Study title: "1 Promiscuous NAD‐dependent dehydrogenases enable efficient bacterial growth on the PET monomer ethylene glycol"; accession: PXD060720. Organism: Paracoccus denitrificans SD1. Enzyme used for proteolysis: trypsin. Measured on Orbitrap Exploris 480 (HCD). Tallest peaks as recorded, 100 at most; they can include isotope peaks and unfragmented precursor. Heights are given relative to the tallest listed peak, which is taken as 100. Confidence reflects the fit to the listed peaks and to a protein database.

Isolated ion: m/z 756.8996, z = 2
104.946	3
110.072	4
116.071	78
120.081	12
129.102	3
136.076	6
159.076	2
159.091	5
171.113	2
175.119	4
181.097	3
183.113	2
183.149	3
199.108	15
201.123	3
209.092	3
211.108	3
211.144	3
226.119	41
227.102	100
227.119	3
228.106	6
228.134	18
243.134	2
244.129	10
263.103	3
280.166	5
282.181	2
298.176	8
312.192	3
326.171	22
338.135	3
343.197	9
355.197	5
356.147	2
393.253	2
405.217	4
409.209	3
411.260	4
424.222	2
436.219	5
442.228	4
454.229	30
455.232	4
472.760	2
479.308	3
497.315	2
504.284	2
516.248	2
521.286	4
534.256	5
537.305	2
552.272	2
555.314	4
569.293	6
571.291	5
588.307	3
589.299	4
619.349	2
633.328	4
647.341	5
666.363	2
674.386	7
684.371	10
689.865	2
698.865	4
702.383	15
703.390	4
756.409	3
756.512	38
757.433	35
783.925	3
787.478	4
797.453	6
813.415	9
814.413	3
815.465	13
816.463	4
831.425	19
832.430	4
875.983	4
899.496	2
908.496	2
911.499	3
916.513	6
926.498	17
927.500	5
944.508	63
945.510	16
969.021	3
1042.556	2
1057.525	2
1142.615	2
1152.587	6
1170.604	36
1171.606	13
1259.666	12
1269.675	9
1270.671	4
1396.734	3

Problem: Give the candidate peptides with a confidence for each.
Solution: {"LPTVGSFLEPEVQP": "near certain"}

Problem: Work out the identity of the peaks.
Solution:
- y1, 116.071
- imm. F, 120.081
- int(PT-CO), 171.113
- int(PT-H2O), 181.097
- int(TV-H2O), 183.113
- a2, 183.149
- int(PT), 199.108
- int(TV), 201.123
- b2, 211.144
- y2-H2O, 226.119
- y2-NH3, 227.102
- y2-NH3+i, 228.106
- int(VQ), 228.134
- int(LE), 243.134
- y2, 244.129
- int(PTV-H2O), 280.166
- int(PTV), 298.176
- b3, 312.192
- y3-NH3, 326.171
- int(EPE-H2O), 338.135
- y3, 343.197
- int(PTVG), 355.197
- int(EPE), 356.147
- b4-H2O, 393.253
- b4, 411.260
- int(PTVGS), 442.228
- y4-H2O, 454.229
- y4-H2O+i, 455.232
- b6-H2O, 537.305
- y5-NH3, 552.272
- b6, 555.314
- y5, 569.293
- int(PTVGSF), 589.299
- a7, 674.386
- b7-H2O, 684.371
- b7, 702.383
- b7+i, 703.390
- b8-H2O, 797.453
- b8, 815.465
- b8+i, 816.463
- a9, 916.513
- b9-H2O, 926.498
- b9-H2O+i, 927.500
- b9, 944.508
- b9+i, 945.510
- a11, 1142.615
- b11-H2O, 1152.587
- b11, 1170.604
- b11+i, 1171.606
- b12, 1269.675
- b12+i, 1270.671

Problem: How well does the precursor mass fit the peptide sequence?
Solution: m/z (calc) = 756.9009; error = -1.7 ppm.